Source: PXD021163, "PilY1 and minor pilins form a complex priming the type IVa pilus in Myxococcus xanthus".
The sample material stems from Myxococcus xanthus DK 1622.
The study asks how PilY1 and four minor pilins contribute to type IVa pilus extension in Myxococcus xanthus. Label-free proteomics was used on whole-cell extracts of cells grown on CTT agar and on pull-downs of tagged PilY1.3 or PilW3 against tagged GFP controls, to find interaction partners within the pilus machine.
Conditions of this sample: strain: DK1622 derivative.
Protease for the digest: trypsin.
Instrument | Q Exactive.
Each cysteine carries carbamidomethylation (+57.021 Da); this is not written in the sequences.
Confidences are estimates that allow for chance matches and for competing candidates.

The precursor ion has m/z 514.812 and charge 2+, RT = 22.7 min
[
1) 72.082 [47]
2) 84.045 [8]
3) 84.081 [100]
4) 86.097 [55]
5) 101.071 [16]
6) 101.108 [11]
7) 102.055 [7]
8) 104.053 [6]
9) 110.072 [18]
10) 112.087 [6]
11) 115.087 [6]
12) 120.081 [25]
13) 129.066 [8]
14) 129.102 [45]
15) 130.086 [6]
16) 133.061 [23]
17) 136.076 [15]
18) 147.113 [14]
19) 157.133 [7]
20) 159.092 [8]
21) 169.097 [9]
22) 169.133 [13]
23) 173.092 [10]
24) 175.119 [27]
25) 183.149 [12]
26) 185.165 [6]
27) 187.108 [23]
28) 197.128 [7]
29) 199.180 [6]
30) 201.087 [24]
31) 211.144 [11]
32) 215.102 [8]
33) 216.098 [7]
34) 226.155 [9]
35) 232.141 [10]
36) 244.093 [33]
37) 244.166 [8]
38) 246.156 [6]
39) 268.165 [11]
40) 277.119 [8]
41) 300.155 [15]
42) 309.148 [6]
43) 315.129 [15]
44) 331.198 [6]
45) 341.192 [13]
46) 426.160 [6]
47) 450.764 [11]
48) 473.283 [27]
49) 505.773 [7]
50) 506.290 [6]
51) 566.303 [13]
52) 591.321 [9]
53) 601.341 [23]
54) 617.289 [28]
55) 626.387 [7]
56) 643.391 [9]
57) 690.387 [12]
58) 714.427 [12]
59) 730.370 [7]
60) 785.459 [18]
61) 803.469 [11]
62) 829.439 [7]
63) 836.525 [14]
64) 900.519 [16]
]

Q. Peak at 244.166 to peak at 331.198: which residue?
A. Taking the difference yields 87.032, in agreement with serine (S), residue mass 87.032.

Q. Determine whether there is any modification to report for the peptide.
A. Affirmative: oxidation on M6.

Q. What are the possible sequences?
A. KPLVIM(ox)SPK, 99%

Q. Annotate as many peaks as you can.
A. immonium K-NH3 84.081 | immonium L/I 86.097 | immonium V 72.082 | y1-H2O 129.102 | b7 785.459 | y8 900.519 | y1 147.113 | y8-CH4SO 836.525 | y6 690.387 | y8++ 450.764 | y7 803.469 | b4-NH3++ 211.144 | a1 101.108 | y5 591.321 | b2 226.155 | y2 244.166 | y6-CH4SO 626.387 | immonium M 104.053 | y1-NH3 130.086 | y3 331.198